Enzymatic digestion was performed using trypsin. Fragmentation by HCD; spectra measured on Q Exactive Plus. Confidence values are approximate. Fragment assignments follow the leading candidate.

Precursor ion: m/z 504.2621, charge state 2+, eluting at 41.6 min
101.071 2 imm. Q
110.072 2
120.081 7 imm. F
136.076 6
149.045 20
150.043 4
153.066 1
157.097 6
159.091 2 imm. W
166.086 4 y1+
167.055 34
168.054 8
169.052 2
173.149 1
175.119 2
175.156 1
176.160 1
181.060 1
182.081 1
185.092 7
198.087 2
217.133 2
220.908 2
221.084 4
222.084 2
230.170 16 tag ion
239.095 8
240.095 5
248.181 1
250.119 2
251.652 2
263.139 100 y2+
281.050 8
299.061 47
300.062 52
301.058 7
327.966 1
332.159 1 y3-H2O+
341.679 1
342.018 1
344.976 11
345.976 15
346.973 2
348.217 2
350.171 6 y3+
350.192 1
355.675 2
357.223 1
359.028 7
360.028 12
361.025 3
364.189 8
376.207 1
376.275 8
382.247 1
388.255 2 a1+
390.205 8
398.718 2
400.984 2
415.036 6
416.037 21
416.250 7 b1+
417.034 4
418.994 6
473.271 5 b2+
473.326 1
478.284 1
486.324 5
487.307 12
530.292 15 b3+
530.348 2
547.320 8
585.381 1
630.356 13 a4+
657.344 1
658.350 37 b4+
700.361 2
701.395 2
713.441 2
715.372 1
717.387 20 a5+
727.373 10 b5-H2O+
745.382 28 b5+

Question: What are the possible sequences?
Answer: [+229.1629]-WGGQSPF (confident)

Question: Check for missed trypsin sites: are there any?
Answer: Count: 0.

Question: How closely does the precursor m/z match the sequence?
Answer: The calculated m/z equals 504.2610; accordingly, the error equals +2.1 ppm.